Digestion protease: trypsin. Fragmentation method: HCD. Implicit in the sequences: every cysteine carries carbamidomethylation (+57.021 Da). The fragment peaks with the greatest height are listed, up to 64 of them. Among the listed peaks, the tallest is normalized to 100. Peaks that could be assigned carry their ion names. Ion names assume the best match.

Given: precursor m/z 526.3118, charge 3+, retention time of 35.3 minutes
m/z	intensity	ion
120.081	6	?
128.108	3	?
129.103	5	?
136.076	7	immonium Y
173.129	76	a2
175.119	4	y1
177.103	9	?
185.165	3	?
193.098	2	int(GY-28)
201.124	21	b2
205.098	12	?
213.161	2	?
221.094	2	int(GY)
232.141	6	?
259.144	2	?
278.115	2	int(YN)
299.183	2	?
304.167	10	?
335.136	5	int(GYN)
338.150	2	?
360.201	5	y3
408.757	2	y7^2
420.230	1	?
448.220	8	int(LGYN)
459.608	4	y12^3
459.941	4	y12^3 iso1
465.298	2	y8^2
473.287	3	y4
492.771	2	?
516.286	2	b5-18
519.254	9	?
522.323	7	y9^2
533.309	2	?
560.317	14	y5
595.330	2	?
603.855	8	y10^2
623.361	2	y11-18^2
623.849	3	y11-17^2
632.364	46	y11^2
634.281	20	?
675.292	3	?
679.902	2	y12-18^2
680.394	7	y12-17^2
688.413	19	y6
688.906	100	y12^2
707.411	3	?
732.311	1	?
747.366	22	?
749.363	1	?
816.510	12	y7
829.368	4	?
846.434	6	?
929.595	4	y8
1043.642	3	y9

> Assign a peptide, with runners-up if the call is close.
SILGYNLKKSIGQR
Certainty: very high, 99%